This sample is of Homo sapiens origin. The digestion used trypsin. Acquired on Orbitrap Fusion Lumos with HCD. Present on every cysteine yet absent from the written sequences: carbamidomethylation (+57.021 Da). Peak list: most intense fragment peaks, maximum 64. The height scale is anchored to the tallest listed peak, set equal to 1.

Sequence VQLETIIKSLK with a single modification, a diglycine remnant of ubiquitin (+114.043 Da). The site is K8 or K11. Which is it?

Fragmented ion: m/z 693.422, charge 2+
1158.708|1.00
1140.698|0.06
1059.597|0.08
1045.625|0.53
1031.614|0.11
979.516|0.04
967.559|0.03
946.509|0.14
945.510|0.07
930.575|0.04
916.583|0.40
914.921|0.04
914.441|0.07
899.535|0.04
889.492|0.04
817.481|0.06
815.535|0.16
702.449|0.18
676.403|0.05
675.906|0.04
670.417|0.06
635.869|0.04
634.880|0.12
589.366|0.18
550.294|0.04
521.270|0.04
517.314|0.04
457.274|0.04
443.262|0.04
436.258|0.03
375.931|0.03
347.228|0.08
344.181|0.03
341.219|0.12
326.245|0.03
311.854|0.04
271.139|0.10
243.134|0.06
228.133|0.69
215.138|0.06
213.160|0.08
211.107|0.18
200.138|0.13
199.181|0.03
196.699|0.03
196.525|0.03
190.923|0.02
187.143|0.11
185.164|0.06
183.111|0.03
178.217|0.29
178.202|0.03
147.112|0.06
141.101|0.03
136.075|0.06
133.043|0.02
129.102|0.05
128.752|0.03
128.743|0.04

Answer: K8 (VQLETIIK[GG]SLK). With the modification on K8 there is a fit to y1 at 147.112 and y3 at 347.228; with it on K11 there is not.

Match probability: 0.99
Assigned peaks:
  147.112 y1
  347.228 y3
  589.366 y4
  702.449 y5
  815.535 y6
  916.583 y7
  1045.625 y8
  1158.708 y9
  228.133 b2
  341.219 b3
  129.102 y1-H2O
  1140.698 y9-H2O
  634.880 y10-H2O++
  211.107 b2-NH3
  200.138 a2
  187.143 TI-CO internal
  215.138 TI internal
  243.134 LE internal
  344.181 LET internal
  443.262 IK[GG]S internal